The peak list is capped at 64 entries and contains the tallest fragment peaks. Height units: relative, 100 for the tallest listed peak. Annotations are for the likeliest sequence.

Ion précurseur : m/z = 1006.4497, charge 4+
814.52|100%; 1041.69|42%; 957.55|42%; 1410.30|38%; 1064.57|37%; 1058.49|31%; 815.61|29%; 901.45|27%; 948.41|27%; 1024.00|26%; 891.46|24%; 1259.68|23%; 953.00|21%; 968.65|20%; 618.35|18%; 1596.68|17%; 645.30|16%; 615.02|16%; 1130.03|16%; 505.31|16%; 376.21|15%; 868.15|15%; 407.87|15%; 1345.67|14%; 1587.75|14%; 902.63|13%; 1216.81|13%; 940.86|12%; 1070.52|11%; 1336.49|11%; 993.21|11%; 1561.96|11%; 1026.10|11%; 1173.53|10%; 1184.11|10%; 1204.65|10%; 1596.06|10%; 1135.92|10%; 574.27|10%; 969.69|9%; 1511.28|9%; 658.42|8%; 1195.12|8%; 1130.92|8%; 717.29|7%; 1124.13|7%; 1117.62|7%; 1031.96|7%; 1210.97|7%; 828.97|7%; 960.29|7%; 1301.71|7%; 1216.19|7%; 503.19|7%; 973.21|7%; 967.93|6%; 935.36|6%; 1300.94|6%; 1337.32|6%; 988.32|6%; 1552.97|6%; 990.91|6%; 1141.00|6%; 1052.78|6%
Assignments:
y1 376.21
y5++ 407.87
b3 503.19
y2 505.31
b4 574.27
b8++ 615.02
y3 618.35
b5 645.30
b9++ 658.42
y4 717.29
y5 814.52
y5 isotope 815.61
y6 901.45
y6 isotope 902.63
b15-H3PO4++ or y17-H3PO4++ 1024.00
y8 1117.62
b17++ 1195.12
y9 1204.65
b18-H3PO4++ 1210.97
b18++ 1259.68
b19-H2O++ 1300.94
b20-H2O++ 1336.49
b20++ or y21-H2O++ 1345.67
b21++ 1410.30
b23++ 1511.28
b24++ 1561.96
b25-H2O++ 1596.06
Suggested sequence: [+229.1629]-SSVAAPEK[+229.1629]SS[+79.9663]S[+79.9663]NDS[+79.9663]VDEETAESDTSPVLEK[+229.1629] (low); [+229.1629]-SSVAAPEK[+229.1629]S[+79.9663]S[+79.9663]S[+79.9663]NDSVDEETAESDTSPVLEK[+229.1629] (very low); [+229.1629]-SSVAAPEK[+229.1629]S[+79.9663]S[+79.9663]SNDS[+79.9663]VDEETAESDTSPVLEK[+229.1629] (very low); [+229.1629]-SSVAAPEK[+229.1629]S[+79.9663]SS[+79.9663]NDS[+79.9663]VDEETAESDTSPVLEK[+229.1629] (very low)

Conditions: The sample derives from Homo sapiens. Sample details: strain: HEK293T; material: cells; extract: phosphopeptide enrichment (Fe-NTA); fraction: 3. Digestion enzyme: trypsin. Instrument: Orbitrap Fusion Lumos; fragmentation: CID. Fragment masses are of low resolution, good to about 0.5 m/z.